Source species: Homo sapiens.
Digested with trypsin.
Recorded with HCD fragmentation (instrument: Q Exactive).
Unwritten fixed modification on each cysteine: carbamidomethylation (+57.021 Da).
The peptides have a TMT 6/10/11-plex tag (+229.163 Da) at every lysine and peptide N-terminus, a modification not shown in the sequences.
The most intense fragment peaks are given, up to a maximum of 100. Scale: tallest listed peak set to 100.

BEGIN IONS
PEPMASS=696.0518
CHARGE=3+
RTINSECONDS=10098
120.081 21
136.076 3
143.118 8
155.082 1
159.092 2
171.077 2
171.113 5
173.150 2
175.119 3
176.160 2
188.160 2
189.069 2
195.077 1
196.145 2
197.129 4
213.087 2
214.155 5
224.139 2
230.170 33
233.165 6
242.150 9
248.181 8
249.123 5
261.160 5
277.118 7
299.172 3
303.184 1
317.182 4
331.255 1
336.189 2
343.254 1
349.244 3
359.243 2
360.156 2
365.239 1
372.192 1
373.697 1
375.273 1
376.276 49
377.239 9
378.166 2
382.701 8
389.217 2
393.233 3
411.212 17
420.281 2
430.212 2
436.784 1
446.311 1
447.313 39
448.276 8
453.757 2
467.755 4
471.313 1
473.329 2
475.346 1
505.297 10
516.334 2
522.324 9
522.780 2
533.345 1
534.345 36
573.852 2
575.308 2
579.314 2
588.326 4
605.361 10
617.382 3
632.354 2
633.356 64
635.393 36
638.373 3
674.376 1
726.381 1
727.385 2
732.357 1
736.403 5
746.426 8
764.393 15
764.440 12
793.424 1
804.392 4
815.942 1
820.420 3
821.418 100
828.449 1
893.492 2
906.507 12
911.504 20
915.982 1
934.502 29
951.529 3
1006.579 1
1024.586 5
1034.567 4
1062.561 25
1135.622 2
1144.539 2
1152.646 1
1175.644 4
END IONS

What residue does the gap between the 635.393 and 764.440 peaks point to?
They sit 129.047 apart, and that matches glutamate (E) (residue mass 129.043).

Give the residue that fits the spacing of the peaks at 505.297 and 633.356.
It works out to 128.059, which fits glutamine (Q) (residue mass 128.059).

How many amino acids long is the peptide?
It contains 15 residues.

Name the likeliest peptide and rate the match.
FAGQMGIQLFETSAK (0.99)

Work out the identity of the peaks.
821.418,b(6)
633.356,b(4)
376.276,y(1)
447.313,y(2)
635.393,y(4)
534.345,y(3)
230.170,intact tag
934.502,b(7)
1062.561,b(8)
120.081,Imm-F
911.504,y(6)
764.393,b(5)
906.507,a(7)
764.440,y(5)
605.361,a(4)
505.297,b(3)
242.150,int(IQ)
377.239,b(1)
143.118,int(GI-CO)
448.276,b(2)
746.426,y(5)-H2O
277.118,int(FE)
233.165,int(LF-CO)
214.155,int(IQ-CO)
249.123,int(FE-CO)
736.403,a(5)
1024.586,y(7)
171.113,int(GI)
261.160,int(LF)
1175.644,b(9)
804.392,b(6)-NH3
1034.567,a(8)
349.244,a(1)
299.172,int(GIQ)
617.382,y(4)-H2O
893.492,y(6)-H2O
516.334,y(3)-H2O
389.217,int(QLF)
189.069,int(MG)
420.281,a(2)
360.156,int(FET-H2O)
1135.622,y(8)-NH3
378.166,int(FET)
430.212,int(QMGI)
1006.579,y(7)-H2O
1152.646,y(8)
793.424,a(6)

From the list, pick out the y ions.
y1, y2, y3, y4, y5, y6, y7 and y8.

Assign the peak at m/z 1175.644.
m/z 1175.644 is identified as b(9), representing the first 9 residues (FAGQMGIQL), charge 1+.